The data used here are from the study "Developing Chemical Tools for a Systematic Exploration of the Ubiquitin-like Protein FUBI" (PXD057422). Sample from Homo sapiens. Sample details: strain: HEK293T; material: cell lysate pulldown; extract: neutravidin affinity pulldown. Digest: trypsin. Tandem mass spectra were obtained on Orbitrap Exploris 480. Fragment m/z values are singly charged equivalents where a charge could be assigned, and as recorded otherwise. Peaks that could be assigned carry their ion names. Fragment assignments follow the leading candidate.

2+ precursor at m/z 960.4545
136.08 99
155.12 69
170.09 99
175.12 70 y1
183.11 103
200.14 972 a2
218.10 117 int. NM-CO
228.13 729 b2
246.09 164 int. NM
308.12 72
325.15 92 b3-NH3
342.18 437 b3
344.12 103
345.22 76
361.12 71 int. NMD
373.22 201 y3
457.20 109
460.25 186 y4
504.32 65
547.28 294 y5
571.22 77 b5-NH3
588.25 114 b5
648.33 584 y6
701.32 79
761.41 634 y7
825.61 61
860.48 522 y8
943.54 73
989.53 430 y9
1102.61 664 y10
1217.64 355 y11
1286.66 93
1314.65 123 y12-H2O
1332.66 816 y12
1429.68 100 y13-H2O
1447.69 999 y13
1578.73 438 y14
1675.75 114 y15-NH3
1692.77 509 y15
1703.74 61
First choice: NINMDN[Deamidated]DLEVLTSSPTR
Probability correct: 99%
Theoretical neutral mass: 1918.8942 Da; Precursor error: +0.1 ppm; Intensity explained: 89%; Cleavages seen: 14 of 16; From protein: Ubiquitin carboxyl-terminal hydrolase 16 (USP16, Q9Y5T5); Neutral mass: 1918.894 Da